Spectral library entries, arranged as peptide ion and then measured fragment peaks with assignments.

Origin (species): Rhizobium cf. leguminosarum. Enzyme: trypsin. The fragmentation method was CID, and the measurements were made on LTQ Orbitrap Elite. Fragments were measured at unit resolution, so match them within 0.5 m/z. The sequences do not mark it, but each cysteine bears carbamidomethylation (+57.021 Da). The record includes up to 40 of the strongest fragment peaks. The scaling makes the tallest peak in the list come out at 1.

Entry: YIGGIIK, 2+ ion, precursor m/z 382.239
135.82=0.05
156.92=0.09
184.92=0.07
248.97=0.43 "a2"
249.97=0.05
276.97=0.28 "b2"
277.93=0.03
332.07=0.01
373.53=0.05
432.18=0.02
441.65=0.01
487.20=1.00 "y5"
488.18=0.26 "y5 iso1"
551.25=0.02
559.10=0.02
579.19=0.40
580.17=0.09
600.28=0.04 "y6"
601.22=0.02 "y6 iso1"
617.27=0.01 "b6"
Assignment confidence: high, 85%
Also possible: YLGGILK (very low, 10%)

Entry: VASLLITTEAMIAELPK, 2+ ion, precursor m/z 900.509
357.01=0.36 "y3"
423.09=0.30
486.17=0.56 "y4"
536.25=0.18
557.18=0.49 "y5"
657.35=0.22
670.16=0.25
713.76=0.16
787.21=0.19
801.37=0.40 "y7"
815.05=0.16
829.34=0.21
834.11=0.30
843.51=0.32
843.86=0.28
871.88=0.15
872.32=0.35 "y8"
882.28=0.39
891.36=0.15 "p-18^2"
928.44=0.23 "b9"
995.48=0.15
999.45=0.21 "b10"
1001.41=0.34 "y9"
1102.45=0.22 "y10"
1148.58=0.21
1149.62=0.15
1203.56=1.00 "y11"
1243.70=0.55 "b12"
1263.63=0.69
1264.64=0.41
1296.70=0.23 "b13-18"
1314.73=0.57 "b13"
1316.64=0.36 "y12"
1376.73=0.41
1377.89=0.25
1425.75=0.19 "b14-18"
1429.71=0.17 "y13"
1443.74=0.57 "b14"
1538.80=0.18 "b15-18"
1556.80=0.34 "b15"
Assignment confidence: very high, 99%